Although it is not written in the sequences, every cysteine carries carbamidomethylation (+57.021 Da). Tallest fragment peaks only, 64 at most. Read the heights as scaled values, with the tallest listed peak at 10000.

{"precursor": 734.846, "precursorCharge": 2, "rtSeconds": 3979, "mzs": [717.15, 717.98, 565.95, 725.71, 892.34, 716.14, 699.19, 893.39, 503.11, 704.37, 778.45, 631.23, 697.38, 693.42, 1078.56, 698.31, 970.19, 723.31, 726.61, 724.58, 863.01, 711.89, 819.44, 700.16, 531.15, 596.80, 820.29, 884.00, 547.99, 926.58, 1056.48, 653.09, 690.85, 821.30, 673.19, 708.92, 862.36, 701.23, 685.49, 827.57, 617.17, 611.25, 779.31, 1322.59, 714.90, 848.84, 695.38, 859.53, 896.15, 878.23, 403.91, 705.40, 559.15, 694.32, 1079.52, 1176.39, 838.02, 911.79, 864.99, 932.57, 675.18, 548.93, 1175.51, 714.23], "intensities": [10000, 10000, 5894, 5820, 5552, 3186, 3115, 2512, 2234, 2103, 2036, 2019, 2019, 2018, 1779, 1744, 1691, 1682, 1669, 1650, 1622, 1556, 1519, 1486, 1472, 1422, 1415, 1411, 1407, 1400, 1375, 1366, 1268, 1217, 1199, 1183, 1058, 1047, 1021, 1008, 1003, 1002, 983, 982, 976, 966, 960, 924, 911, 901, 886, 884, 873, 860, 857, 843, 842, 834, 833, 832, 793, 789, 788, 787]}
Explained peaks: 503.11 [y4] | 559.15 [b4-H2O] | 596.80 [y9++] | 631.23 [y5] | 673.19 [b5-H2O] | 725.71 [precursor-H2O++] | 778.45 [y6] | 779.31 [y6 13C] | 892.34 [y7] | 893.39 [y7 13C] | 1078.56 [y8] | 1079.52 [y8 13C] | 1176.39 [b9-NH3] | 1322.59 [b10 or y10-NH3]
Best hit: EFNWNFQNLEK
Match confidence: firm
Explained intensity: 25%
Observed mass: 1467.677 Da

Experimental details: The protein sample was treated with trypsin for digestion. Method used for fragmentation: CID. Fragment tolerance: 0.5 m/z.